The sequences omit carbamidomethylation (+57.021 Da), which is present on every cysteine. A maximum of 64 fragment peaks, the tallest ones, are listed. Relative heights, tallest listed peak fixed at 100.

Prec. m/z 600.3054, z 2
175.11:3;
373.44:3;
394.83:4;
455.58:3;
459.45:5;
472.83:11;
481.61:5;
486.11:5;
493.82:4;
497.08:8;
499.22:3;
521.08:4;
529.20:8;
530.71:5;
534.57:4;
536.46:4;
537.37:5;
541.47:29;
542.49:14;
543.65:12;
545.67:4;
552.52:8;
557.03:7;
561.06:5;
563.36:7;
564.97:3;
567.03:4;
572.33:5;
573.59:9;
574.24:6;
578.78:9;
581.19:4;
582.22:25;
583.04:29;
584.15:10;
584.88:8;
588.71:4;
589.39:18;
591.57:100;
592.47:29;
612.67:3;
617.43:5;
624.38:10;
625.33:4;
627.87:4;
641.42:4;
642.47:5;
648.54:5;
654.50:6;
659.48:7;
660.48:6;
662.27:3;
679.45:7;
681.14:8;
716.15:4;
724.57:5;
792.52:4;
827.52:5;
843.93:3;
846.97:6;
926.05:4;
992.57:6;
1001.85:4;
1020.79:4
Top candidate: QADSGSLPAPTR
P(correct): 95%
Elemental formula: C49H82N16O19; Error: +1.7 ppm; Backbone bonds with an ion: 5 of 11; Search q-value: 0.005; Precursor neutral mass: 1198.596 Da
Fragment assignments: 175.11 -> y1 +R | 373.44 -> y3 +PT | 541.47 -> y5 +PA | 654.50 -> y6 +L | 459.45 -> b5 | 659.48 -> b7 +SL | 827.52 -> b9 +PA | 724.57 -> y7-NH3 | 529.20 -> b6-NH3 | 641.42 -> b7-H2O | 642.47 -> b7-NH3 | 591.57 -> precursor-H2O++

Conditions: The sample analysed here came from Selaginella moellendorffii. Experimental condition: run type: fraction series; material: green tissue; extract: native protein extract, size exclusion chromatography; fraction: SEC fraction 33. The protein sample was treated with trypsin for digestion. Measured on Orbitrap Fusion Lumos. The fragment scans are low resolution (about ±0.5 m/z).